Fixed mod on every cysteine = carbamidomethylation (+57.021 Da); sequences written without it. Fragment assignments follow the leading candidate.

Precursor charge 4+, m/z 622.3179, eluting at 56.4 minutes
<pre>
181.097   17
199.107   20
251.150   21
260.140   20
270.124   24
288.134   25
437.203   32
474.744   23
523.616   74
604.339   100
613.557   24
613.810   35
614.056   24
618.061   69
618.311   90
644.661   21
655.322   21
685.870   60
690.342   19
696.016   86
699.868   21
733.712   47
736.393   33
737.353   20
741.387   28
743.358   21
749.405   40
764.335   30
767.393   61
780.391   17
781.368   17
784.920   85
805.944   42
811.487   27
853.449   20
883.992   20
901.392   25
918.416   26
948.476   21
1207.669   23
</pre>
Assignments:
1207.669 y11
604.339 y11²⁺
685.870 y12²⁺
736.393 y13²⁺
784.920 y14²⁺
523.616 y14³⁺
853.449 y15²⁺
696.016 y18³⁺
733.712 y19³⁺
767.393 y20³⁺
288.134 b2
781.368 b6
918.416 b7
270.124 b2-H2O
764.335 b6-NH3
901.392 b7-NH3
260.140 a2
618.061 parent-NH3⁴⁺
181.097 internal PT-H2O
199.107 internal PT
251.150 internal IH
618.311 parent-NH3⁴⁺ 13C
Putative IDs: {"WTIHQDHPTYPGHARPFANIK": 0.90}
Theoretical neutral mass: 2485.2403 Da
Precursor mass error: +0.9 ppm
Bonds covered: 8 of 20
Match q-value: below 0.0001
Measured neutral mass: 2485.242 Da

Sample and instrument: Sample species: Nematostella vectensis. The protease used was trypsin. The measurements used Q Exactive as the mass spectrometer and HCD for fragmentation.